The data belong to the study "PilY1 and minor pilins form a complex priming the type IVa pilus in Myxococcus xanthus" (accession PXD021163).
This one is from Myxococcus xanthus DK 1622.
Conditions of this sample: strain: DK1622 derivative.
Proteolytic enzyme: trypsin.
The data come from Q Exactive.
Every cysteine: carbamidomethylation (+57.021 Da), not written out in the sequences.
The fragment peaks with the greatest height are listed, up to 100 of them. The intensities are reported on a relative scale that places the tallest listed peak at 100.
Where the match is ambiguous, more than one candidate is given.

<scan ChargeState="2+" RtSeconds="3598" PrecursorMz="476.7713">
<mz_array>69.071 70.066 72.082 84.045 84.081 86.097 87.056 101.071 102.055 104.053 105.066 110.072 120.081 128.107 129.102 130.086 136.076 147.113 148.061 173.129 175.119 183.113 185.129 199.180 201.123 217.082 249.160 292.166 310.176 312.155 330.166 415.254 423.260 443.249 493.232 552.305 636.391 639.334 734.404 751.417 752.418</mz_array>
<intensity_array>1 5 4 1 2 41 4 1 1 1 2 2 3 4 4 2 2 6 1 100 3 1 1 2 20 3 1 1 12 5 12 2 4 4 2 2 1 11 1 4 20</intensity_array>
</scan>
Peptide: SIISELYK 0.99
Backbone bonds with an ion: 6 of 7
Neutral mass: 951.528 Da
Annotation: immonium E-H2O 84.045, immonium K-NH3 84.081, immonium L/I 86.097, immonium E 102.055, y1-H2O+ 129.102, y1-NH3+ 130.086, immonium Y 136.076, y1+ 147.113, a2+ 173.129, b2-H2O+ 183.113, b2+ 201.123, internal-SE 217.082, y2-H2O+ 292.166, y2+ 310.176, internal-ISE-H2O 312.155, internal-ISE 330.166, y3+ 423.260, internal-IISE 443.249, internal-SELY 493.232, y4+ 552.305, y5+ 639.334, y6-H2O+ 734.404, y6+ 752.418